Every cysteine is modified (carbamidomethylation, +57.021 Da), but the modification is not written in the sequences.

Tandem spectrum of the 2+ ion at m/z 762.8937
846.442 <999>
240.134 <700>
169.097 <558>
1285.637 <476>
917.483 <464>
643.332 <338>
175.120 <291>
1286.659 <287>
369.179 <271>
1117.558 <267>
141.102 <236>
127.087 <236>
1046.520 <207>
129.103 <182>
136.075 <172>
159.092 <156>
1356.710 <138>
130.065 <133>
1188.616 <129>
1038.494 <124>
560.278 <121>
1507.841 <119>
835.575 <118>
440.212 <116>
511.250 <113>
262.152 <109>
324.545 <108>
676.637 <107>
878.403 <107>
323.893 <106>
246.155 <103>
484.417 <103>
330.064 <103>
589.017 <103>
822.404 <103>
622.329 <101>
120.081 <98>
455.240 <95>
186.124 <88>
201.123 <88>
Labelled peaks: y1 +R at 175.120; y8 at 846.442; y9 +A at 917.483; y10 +E at 1046.520; y11 +A at 1117.558; y12 +A at 1188.616; y13 +P at 1285.637; y13^2+ at 643.332; y14 +A at 1356.710; b2 +PA at 169.097; b3 +A at 240.134; a2 at 141.102; int PAAE at 369.179; int PAAEA at 440.212; Imm-F at 120.081
Possible sequences: {"PAAPAAEAPIFAAGDR": "near certain"}
Molecular formula: C68H105N19O21
Calculated mass: 1523.7732 Da
Mass error: -0.3 ppm
Matched intensity: 62%
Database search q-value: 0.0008
From protein: Dihydrolipoyllysine-residue succinyltransferase component of 2-oxoglutarate dehydrogenase complex (sucB, Q9I3D2)
Position in protein: 162-177
Protein's organism: Pseudomonas aeruginosa
Observed mass: 1523.773 Da

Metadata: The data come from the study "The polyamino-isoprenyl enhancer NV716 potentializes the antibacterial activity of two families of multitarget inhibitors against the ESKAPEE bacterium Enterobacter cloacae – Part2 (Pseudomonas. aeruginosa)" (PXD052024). Material from Pseudomonas aeruginosa BWHPSA046 was analysed. Conditions of this sample: strain: PAO1; material: total cell lysate; extract: streptavidin enrichment of desthiobiotin-clicked proteins. Digestion of the proteins employed trypsin. Spectra from Q Exactive Plus. The peak lists were processed by MaxQuant, which moves fragments of known charge to their 1+ m/z.